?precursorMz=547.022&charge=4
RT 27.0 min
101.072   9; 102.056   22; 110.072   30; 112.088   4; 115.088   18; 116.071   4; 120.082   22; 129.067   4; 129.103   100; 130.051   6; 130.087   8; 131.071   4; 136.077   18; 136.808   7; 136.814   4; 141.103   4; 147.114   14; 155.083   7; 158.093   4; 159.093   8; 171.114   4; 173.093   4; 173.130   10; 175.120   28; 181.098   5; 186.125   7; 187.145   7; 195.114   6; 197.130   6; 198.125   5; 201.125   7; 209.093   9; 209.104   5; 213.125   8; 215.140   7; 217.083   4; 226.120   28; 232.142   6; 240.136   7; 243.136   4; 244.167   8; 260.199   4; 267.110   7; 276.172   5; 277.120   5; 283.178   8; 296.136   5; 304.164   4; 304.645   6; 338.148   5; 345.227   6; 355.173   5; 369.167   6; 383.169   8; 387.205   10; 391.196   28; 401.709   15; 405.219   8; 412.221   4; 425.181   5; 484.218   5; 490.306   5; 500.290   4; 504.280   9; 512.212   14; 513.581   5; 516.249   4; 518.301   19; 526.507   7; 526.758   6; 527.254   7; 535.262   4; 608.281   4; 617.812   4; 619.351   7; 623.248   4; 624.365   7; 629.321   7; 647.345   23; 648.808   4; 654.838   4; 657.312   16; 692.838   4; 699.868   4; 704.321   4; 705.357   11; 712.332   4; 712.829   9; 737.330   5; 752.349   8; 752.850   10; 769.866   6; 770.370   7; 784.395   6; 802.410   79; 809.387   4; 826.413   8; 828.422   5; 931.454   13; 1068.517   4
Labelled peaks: 175.120 -> y1; 304.164 -> y2; 391.196 -> y3; 504.280 -> y4; 705.357 -> y7; 802.410 -> y8; 401.709 -> y8 2+; 931.454 -> y9; 1068.517 -> y10; 657.312 -> y13 2+; 769.866 -> y15 2+; 513.581 -> y15 3+; 276.172 -> b2; 405.219 -> b3; 518.301 -> b4; 647.345 -> b5; 158.093 -> y1-NH3; 784.395 -> y8-H2O; 712.332 -> y14-H2O 2+; 712.829 -> y14-NH3 2+; 387.205 -> b3-H2O; 500.290 -> b4-H2O; 490.306 -> a4; 619.351 -> a5; 296.136 -> internal SAH; 338.148 -> internal AHE; 383.169 -> internal SSAH; 412.221 -> internal PGGSL; 425.181 -> internal SAHE; 608.281 -> internal PQSSAH; 101.072 -> immonium Q; 102.056 -> immonium E; 110.072 -> immonium H; 112.088 -> immonium R-NH3; 120.082 -> immonium F; 770.370 -> y15 2+ iso1
Best match: KFEIEPQSSAHEPGGSLSER
Confidence: 99%
Runners-up: none
PTMs: none; Intensity explained: 46%; Backbone bonds with an ion: 13 of 19; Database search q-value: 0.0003; Protein: Transcription factor 20 (TCF20, Q9UGU0); Precursor neutral mass: 2184.059 Da; Residues the ladder does not order: K1-F2, P6-Q7, S8-A10, G14-S16

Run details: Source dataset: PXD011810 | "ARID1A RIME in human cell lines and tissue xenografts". The sample was prepared from Homo sapiens. Conditions of this sample: treatment: BRG1 immunoprecipitation; extract: chromatin-bound proteins (RIME); method: Q Exactive HF, data-dependent MS2, label-free. The protease here was trypsin. Fragmentation: HCD.